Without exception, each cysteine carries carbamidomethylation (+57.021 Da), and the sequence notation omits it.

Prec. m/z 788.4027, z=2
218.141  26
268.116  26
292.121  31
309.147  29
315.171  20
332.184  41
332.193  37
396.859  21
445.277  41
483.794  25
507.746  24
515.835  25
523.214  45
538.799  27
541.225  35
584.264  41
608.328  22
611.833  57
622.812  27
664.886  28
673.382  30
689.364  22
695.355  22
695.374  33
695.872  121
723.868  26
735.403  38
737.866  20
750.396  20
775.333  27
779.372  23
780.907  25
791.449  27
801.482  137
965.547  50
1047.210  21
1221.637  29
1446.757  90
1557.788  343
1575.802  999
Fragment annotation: y3 +NAK at 332.193 | y4 +I at 445.277 | y6 +LD at 673.382 | y7 +K at 801.482 | y11 at 1221.637 | y13^2+ +PA at 695.374 | y14 +G at 1446.757 | b6 at 541.225 | b8 +AY at 775.333 | b12^2+ at 622.812 | y3-17 at 315.171 | b6-18 at 523.214 | precursor at 1575.802
Rank 1: EGPAGEAYKLDINAK, probability 99%
Modified residues: none
Share of listed intensity explained: 57%
From protein: beta-N-acetylhexosaminidase (CCNA_00456, A0A0H3C3S4)
Location: 98-112
Species: Caulobacter vibrioides
Precursor neutral mass: 1574.791 Da
Order not shown by the fragments: P3-A4, G5-E6, A7-Y8, L10-D11, N13-K15

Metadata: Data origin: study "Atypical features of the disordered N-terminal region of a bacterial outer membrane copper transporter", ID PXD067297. Organism(s): Caulobacter vibrioides NA1000. Protease: trypsin. Run on timsTOF Pro.